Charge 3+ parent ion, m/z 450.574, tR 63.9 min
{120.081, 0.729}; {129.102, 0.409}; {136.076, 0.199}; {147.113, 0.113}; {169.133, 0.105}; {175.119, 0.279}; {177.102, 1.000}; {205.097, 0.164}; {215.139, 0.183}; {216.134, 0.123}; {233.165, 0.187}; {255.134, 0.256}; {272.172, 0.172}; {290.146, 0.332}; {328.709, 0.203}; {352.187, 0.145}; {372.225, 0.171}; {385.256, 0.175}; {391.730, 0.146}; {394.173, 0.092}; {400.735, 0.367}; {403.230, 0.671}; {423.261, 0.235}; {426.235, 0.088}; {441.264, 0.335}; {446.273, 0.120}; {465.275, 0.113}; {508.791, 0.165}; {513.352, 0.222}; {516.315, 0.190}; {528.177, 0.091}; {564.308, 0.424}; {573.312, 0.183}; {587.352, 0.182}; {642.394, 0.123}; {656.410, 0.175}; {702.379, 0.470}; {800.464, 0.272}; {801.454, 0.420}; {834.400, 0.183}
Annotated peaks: y(1) +R 175.119 | y(2) +N(+0.98) 290.146 | y(3) +L 403.230 | y(4) +I 516.315 | y(5) +A 587.352 | y(6) +D 702.379 | y(7) +V 801.454 | y(8)++ +K 465.275 | y(9)++ +S 508.791 | y(10)++ +E 573.312 | b(2) +GF 205.097 | b(8) 834.400 | y(10)-H2O++ 564.308 | a(2) 177.102 | int(SK) 216.134 | imm. F 120.081
Assignment: GFESKVDAILN(+0.98)R, probability 99%
PTMs: deamidation on N11; Chemical formula: C59H96N16O20; Calculated monoisotopic mass: 1348.6987 Da; Bond coverage: 10 of 11; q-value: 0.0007; Source protein: Collagen alpha-3(VI) chain (COL6A3, P12111); Organism: Homo sapiens; Precursor neutral mass: 1348.700 Da; Stretches of unproven order: G1-F2

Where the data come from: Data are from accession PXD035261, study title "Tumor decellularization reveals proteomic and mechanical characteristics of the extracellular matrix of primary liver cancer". The sample comes from Homo sapiens. The study characterizes the extracellular matrix of primary liver cancers (hepatocellular carcinoma and cholangiocarcinoma) by decellularizing tumor and adjacent liver tissue and profiling the matrix proteome, alongside mechanical testing. Tumor and adjacent non-tumor matrix scaffolds from patients were analyzed by label-free proteomics, some with repeat injections. Protease for the digest: trypsin. MS instrument: Orbitrap Fusion Lumos | fragmentation: HCD.